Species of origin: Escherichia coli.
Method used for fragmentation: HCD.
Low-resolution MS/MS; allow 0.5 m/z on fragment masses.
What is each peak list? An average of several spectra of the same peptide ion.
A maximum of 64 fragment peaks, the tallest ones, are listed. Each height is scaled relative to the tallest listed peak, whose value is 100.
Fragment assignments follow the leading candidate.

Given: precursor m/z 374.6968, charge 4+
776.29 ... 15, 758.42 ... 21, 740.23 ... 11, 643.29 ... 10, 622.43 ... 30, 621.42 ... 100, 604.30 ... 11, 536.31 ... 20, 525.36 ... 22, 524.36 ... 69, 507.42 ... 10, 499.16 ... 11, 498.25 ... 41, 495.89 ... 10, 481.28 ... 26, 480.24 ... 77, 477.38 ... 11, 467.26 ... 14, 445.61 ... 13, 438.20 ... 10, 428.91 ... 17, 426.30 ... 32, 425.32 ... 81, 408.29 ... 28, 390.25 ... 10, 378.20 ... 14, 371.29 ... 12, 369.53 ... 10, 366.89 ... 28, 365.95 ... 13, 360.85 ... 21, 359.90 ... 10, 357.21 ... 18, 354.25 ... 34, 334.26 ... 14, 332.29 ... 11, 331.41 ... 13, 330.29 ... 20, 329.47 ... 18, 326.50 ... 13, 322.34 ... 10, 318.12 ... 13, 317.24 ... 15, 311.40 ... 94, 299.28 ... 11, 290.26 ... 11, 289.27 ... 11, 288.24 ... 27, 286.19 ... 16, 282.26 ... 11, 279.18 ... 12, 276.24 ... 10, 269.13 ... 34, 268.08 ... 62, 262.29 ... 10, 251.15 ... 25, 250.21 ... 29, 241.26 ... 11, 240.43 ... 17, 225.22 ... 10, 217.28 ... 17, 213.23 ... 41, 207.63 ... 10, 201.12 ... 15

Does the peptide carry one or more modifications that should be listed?
Nope.

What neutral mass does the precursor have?
That works out to 1494.758 Da: (m/z − 1.00728) × 4.

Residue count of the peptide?
Number of residues: 12.

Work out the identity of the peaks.
y2+ +LR 288.24, y3+ +H 425.32, y3++ 213.23, y4+ +V 524.36, y5+ +P 621.42, y5++ 311.40, y6++ +V 360.85, b2+ +ER 286.19, b4+ +PD 498.25, b6+ +YD 776.29, b7++ +V 438.20, b9++ +PV 536.31, y3-NH3+ 408.29, b4-H2O+ 480.24, b5-H2O+ 643.29, y3+ iso1 426.30, b4+ iso1 499.16, y4+ iso1 525.36, y5+ iso1 622.43

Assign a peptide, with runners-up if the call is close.
* ERPDYDVPVHLR 0.99

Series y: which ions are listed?
y2, y3, y4, y5 and y6.

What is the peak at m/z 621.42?
The m/z 621.42 peak is y5+, meaning the last 5 residues (PVHLR), charge 1+.

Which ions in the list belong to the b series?
b2, b4, b6, b7 and b9.

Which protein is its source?
Replication-associated recombination protein A (rarA, P0AAZ4), residues 362 to 373.